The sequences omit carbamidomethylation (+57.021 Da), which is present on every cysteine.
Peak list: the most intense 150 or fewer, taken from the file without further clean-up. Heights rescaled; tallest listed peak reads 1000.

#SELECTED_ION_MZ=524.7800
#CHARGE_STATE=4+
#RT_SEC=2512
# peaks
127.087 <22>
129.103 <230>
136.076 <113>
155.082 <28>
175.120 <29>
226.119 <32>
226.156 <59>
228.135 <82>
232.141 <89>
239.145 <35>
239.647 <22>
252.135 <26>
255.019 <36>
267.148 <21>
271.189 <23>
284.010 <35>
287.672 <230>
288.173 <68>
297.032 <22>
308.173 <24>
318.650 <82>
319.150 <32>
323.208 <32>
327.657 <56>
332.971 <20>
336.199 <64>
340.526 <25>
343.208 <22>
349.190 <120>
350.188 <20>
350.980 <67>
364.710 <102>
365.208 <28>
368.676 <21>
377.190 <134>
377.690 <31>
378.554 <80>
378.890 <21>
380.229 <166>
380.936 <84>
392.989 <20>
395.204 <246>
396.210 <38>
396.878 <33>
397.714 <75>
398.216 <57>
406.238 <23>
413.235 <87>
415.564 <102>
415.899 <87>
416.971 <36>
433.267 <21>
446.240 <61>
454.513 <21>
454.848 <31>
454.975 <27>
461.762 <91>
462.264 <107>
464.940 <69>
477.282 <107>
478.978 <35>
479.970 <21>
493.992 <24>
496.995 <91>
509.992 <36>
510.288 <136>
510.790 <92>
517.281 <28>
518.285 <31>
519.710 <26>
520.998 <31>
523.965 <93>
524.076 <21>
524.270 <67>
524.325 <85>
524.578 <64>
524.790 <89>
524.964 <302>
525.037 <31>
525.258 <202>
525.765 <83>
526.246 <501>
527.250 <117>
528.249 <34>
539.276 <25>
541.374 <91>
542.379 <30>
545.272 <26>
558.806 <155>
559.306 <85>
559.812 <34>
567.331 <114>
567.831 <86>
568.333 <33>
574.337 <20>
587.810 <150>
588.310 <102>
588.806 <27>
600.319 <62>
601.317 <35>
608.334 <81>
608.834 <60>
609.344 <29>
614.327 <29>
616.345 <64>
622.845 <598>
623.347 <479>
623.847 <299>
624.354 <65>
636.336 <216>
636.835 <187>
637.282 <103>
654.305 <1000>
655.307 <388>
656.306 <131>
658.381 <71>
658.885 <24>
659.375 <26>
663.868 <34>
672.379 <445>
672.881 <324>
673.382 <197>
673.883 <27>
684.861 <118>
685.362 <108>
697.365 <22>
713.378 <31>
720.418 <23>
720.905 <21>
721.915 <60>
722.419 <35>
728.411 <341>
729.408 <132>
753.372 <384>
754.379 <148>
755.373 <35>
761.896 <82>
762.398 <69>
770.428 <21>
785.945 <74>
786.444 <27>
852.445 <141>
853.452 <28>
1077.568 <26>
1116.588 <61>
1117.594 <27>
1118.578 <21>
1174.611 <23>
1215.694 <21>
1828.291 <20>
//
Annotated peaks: 175.120: y1 +R; 232.141: y2 +G; 395.204: y3 +Y; 654.305: y5 +QM; 327.657: y5 2+; 753.372: y6 +V; 377.190: y6 2+; 852.445: y7 +V; 539.276: y9 2+ +PQ; 1174.611: y10 +P; 587.810: y10 2+; 636.336: y11 2+ +P; 684.861: y12 2+ +P; 713.378: y13 2+ +G; 761.896: y14 2+ +P; 226.156: b2 +KP; 323.208: b3 +P; 380.229: b4 +G; 477.282: b5 +P; 239.145: b5 2+; 574.337: b6 +P; 287.672: b6 2+; 336.199: b7 2+ +P; 728.411: b8 +G; 364.710: b8 2+; 413.235: b9 2+ +P; 461.762: b10 2+ +P; 510.288: b11 2+ +P; 622.845: b13 2+ +PQ; 672.379: b14 2+ +V; 721.915: b15 2+ +V; 785.945: b16 2+ +Q; 637.282: y5-NH3; 368.676: y6-NH3 2+; 614.327: b13-NH3 2+; 663.868: b14-NH3 2+; 127.087: int. PG-CO; 155.082: int. PG; 226.119: int. PQ; 228.135: int. QV; 252.135: int. PPG; 349.190: int. PPGP; 446.240: int. PPGPP; 517.281: int. PPPPQ; 616.345: int. PPPPQV; 136.076: immonium Y; 239.647: b5 2+ isotope; 288.173: b6 2+ isotope; 365.208: b8 2+ isotope; 377.690: y6 2+ isotope; 396.210: y3 isotope; 462.264: b10 2+ isotope; 510.790: b11 2+ isotope; 588.310: y10 2+ isotope; 623.347: b13 2+ isotope; 623.847: b13 2+ 2nd isotope; 624.354: b13 2+ 3rd isotope; 636.835: y11 2+ isotope; 655.307: y5 isotope; 656.306: y5 2nd isotope; 672.881: b14 2+ isotope; 673.382: b14 2+ 2nd isotope; 673.883: b14 2+ 3rd isotope; 685.362: y12 2+ isotope; 722.419: b15 2+ isotope; 729.408: b8 isotope; 754.379: y6 isotope; 762.398: y14 2+ isotope; 786.444: b16 2+ isotope; 853.452: y7 isotope
ID: KPPGPPPGPPPPQVVQMYGR
Match probability: 90%
Monoisotopic mass: 2095.1037 Da; Precursor error: -6.1 ppm; Explained intensity: 66%; Organism: Homo sapiens; Measured neutral mass: 2095.091 Da; Residues whose order the peaks leave open: K1-P2, P12-Q13

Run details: Taxon: Homo sapiens. Proteolysis was carried out with trypsin. Fragmentation: HCD.